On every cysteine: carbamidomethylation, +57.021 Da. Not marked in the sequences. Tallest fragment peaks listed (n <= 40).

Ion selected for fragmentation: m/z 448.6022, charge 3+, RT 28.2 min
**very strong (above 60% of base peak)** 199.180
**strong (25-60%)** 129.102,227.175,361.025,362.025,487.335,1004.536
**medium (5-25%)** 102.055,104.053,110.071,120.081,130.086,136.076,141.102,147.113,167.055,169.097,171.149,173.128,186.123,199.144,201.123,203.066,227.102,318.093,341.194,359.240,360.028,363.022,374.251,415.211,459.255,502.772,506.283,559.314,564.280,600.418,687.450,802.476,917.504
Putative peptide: ILISDDSILARK (0.99)
Monoisotopic mass: 1342.7820 Da
Error: +2.0 ppm
Explained intensity: 59%
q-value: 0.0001
Source protein: Stage 0 sporulation protein A homolog (cheY_1, C7GDG4)
Position in protein: 8-19
Residues the ladder does not order: A10-R11
Annotated peaks: y1-H2O (129.102); y1-NH3 (130.086); y1 (147.113); internal IS-CO (173.128); a2 (199.180); internal IS (201.123); internal SD (203.066); b2 (227.175); internal SDD (318.093); y3 (374.251); y8 2+ (459.255); y4 (487.335); y9 2+ (502.772); y10 2+ (559.314); y5 (600.418); y6 (687.450); y7 (802.476); y8 (917.504); y9 (1004.536)

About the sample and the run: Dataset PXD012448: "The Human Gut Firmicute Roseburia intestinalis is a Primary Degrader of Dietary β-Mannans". Sample from Roseburia intestinalis L1-82. The sample: strain: L1-82; genome: PRJNA30005; medium: YCFA with 0.5% glucose; time: mid-exponential phase. Proteolysis was carried out with trypsin. For these measurements the instrument was Q Exactive and fragmentation was done by HCD.